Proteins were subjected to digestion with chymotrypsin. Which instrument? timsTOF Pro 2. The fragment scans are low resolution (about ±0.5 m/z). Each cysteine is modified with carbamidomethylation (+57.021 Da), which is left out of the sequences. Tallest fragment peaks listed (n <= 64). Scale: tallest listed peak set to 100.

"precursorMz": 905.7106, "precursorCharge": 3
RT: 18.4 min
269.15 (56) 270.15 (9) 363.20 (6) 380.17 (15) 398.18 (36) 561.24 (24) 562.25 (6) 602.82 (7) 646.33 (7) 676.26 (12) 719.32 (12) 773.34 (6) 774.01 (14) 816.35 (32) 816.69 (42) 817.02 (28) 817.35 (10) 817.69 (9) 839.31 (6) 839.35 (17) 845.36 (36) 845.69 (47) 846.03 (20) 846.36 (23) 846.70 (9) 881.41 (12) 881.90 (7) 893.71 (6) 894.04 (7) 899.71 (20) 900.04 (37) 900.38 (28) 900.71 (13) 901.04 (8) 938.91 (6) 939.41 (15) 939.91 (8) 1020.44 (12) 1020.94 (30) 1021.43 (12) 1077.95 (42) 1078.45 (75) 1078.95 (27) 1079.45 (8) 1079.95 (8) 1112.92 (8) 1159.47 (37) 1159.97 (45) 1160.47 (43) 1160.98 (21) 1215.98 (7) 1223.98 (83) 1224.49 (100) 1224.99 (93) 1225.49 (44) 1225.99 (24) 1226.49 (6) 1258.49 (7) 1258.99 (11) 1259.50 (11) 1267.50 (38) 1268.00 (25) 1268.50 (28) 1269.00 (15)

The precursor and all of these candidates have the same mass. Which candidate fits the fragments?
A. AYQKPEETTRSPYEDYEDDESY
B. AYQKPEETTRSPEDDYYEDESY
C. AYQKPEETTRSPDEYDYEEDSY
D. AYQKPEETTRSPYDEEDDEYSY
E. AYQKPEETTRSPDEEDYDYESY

Selected: E, AYQKPEETTRSPDEEDYDYESY. Count of matched b and y ions: 10 for A, 11 for B, 9 for C, 12 for D and 18 for E.

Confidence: 99%
Assigned peaks:
b20^2+	1224.49
b18^2+	1078.45
y2	269.15
b21^3+	845.69
b19^2+	1159.97
b21^2+	1267.50
parent-H2O^3+	900.04
y3	398.18
b17^2+	1020.94
b14^2+	817.02
y4	561.24
y6	839.35
y3-H2O	380.17
b16^2+	939.41
b15^2+	881.41
y5	676.26
b18^3+	719.32
y18^2+	1112.92
b10^2+	602.82
b21-H2O^2+	1258.49
b11^2+	646.33
b3	363.20
y4 M+1	562.25